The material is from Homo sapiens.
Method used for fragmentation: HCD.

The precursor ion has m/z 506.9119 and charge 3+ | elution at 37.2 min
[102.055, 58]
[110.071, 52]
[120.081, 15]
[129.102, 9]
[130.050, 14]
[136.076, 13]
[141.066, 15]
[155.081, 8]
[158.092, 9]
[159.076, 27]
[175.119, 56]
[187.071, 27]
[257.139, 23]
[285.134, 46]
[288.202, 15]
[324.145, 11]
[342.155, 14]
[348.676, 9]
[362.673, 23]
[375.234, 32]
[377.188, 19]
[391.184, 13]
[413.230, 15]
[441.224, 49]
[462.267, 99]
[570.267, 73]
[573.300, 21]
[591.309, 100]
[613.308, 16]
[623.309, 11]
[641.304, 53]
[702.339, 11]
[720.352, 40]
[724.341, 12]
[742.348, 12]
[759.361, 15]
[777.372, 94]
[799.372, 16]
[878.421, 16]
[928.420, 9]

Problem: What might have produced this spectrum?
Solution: HFGVEATGEESSIR
Reliability: firm
Alternatives: none found

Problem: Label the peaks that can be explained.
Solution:
591.309	y5
462.267	y4
777.372	y7
570.267	b5
102.055	imm. E
175.119	y1
641.304	b6
110.071	imm. H
441.224	b4
285.134	b2
720.352	y6
375.234	y3
187.071	int. GE
159.076	int. TG
362.673	b7-H2O^2
257.139	a2
573.300	y5-H2O
613.308	a6
799.372	b8
878.421	y8
759.361	y7-H2O
413.230	a4
288.202	y2
141.066	int. TG-H2O
120.081	imm. F
342.155	b3
391.184	b8-H2O^2
724.341	b7-H2O
742.348	b7
702.339	y6-H2O
324.145	b3-H2O
928.420	b9
158.092	y1-NH3

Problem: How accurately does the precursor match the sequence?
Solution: The m/z should be 506.9110 in theory, so the error is +1.9 ppm.